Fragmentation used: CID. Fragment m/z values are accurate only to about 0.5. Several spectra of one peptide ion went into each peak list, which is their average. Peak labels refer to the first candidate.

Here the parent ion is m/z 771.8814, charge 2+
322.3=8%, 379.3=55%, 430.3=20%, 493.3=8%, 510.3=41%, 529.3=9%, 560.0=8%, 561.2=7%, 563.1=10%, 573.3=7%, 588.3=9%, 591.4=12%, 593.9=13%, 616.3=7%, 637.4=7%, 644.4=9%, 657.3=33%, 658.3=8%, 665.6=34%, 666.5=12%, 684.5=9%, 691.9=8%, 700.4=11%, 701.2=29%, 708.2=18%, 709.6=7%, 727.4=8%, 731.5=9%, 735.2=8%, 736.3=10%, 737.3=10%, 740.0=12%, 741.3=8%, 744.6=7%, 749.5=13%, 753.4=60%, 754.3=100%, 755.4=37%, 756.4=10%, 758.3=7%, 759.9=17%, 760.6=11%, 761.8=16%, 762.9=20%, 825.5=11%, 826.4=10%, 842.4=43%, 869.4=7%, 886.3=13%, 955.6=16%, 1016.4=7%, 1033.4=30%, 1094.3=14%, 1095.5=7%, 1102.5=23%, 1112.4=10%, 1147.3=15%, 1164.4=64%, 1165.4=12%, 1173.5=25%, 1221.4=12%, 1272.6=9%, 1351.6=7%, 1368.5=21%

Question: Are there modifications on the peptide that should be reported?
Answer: The answer is yes: oxidation on M6.

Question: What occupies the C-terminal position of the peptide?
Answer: R = arginine.

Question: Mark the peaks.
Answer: 322.3 = y2 | 379.3 = y3 | 510.3 = y4 | 588.3 = b6 | 657.3 = y5 | 658.3 = y5 13C | 701.2 = b7 or y12^2+ | 736.3 = y13^2+ | 753.4 = y6-H2O | 754.3 = b8-H2O or y6-NH3 | 762.9 = parent-H2O^2+ | 842.4 = y7 | 869.4 = b9-NH3 | 886.3 = b9 | 955.6 = y8 | 1016.4 = b10-NH3 | 1033.4 = b10 | 1102.5 = y9 | 1164.4 = b11 | 1165.4 = b11 13C | 1173.5 = y10 | 1221.4 = b12 | 1272.6 = y11 | 1351.6 = b13-NH3 | 1368.5 = b13

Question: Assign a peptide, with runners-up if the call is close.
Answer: AAQVAM[+15.9949]IANFMGFR 99%

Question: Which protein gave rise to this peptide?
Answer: Angiotensinogen (Agt, P01015), residues 94 to 107.

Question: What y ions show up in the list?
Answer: y2, y3, y4, y5, y7, y8, y9, y10, y11 and y13.

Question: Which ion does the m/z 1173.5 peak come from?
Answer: Ion: y10. m/z: 1173.5. Corresponds to the last 10 residues (AMIANFMGFR), charge 1+.

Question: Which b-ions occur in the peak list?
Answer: b6, b9, b10, b11, b12 and b13.